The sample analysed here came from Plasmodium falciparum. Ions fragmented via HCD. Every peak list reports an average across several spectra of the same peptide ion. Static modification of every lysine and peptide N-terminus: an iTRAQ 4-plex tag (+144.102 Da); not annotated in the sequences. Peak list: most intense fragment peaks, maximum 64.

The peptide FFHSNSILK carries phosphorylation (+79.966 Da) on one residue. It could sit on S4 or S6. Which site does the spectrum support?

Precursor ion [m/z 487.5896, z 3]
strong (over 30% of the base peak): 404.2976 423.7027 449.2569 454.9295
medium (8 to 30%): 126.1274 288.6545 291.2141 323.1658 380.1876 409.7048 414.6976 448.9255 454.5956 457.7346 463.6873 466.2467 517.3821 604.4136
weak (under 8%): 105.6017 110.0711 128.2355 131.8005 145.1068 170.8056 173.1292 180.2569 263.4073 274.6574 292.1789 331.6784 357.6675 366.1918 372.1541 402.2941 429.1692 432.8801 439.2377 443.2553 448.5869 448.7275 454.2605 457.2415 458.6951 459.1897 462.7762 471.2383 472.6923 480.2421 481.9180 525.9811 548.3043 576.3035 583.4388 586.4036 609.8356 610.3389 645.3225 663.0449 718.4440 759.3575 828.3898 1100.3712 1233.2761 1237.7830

Position of the modification: S4. Written out: FFHS(ph)NSILK. The evidence from b4++ at 372.1541 and y4 at 604.4136 fits S4 and not S6.

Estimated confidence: 99%
Fragment matches: 454.9295: parent-H3PO4+++, 404.2976: y2, 423.7027: b6-H3PO4++, 380.1876: b5-H3PO4++, 291.2141: y1, 463.6873: b6-H2O++, 517.3821: y3, 604.4136: y4, 323.1658: b4-H3PO4++, 288.6545: b3++, 480.2421: b7-H3PO4++, 472.6923: b6++, 110.0711: immonium H, 576.3035: b3, 372.1541: b4++, 548.3043: a3, 462.7762: y7-H3PO4++, 292.1789: b1, 586.4036: y4-H2O, 645.3225: b4-H3PO4, 481.9180: parent-NH3+++, 145.1068: tag ion